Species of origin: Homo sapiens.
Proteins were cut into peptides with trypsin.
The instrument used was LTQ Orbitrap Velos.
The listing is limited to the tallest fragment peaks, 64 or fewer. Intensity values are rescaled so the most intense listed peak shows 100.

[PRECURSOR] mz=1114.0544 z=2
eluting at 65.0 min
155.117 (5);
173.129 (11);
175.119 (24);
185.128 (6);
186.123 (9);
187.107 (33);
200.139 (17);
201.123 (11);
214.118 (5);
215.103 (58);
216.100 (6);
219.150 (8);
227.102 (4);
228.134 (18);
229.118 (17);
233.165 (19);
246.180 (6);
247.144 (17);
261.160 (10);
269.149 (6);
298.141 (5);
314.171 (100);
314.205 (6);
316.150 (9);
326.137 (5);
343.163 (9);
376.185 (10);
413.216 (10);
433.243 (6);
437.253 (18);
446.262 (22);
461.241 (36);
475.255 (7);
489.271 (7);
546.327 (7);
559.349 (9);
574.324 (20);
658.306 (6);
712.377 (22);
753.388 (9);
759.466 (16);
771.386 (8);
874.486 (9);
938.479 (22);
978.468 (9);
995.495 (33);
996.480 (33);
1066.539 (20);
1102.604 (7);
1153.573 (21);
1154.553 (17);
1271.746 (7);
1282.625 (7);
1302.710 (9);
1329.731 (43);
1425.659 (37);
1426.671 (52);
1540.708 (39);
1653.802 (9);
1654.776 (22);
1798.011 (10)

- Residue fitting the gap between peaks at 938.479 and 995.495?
  The residue matching the gap of 57.016 is glycine (G), residue mass 57.021.

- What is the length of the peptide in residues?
  20 amino acid residues.

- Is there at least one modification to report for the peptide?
  None.

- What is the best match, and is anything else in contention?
  DVVFLIDGSQSAGPEFQYVR
Confidence: 99%

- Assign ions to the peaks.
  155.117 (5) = none;
173.129 (11) = none;
175.119 (24) = y1;
185.128 (6) = none;
186.123 (9) = none;
187.107 (33) = a2;
200.139 (17) = none;
201.123 (11) = internal ID-CO;
214.118 (5) = none;
215.103 (58) = b2;
216.100 (6) = internal SQ;
219.150 (8) = internal VF-CO;
227.102 (4) = internal PE;
228.134 (18) = none;
229.118 (17) = internal ID;
233.165 (19) = internal FL-CO;
246.180 (6) = none;
247.144 (17) = internal VF;
261.160 (10) = internal FL;
269.149 (6) = none;
298.141 (5) = none;
314.171 (100) = b3;
314.205 (6) = none;
316.150 (9) = none;
326.137 (5) = none;
343.163 (9) = none;
376.185 (10) = none;
413.216 (10) = none;
433.243 (6) = a4;
437.253 (18) = y3;
446.262 (22) = none;
461.241 (36) = b4;
475.255 (7) = none;
489.271 (7) = internal FLID;
546.327 (7) = a5;
559.349 (9) = none;
574.324 (20) = b5;
658.306 (6) = none;
712.377 (22) = y5;
753.388 (9) = none;
759.466 (16) = none;
771.386 (8) = none;
874.486 (9) = none;
938.479 (22) = y7;
978.468 (9) = y8-NH3;
995.495 (33) = y8;
996.480 (33) = none;
1066.539 (20) = y9;
1102.604 (7) = none;
1153.573 (21) = y10;
1154.553 (17) = none;
1271.746 (7) = none;
1282.625 (7) = none;
1302.710 (9) = none;
1329.731 (43) = none;
1425.659 (37) = y13;
1426.671 (52) = y13 M+1;
1540.708 (39) = y14;
1653.802 (9) = y15;
1654.776 (22) = none;
1798.011 (10) = none

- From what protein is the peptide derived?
  Collagen alpha-3(VI) chain (COL6A3, P12111), residues 1233 to 1252.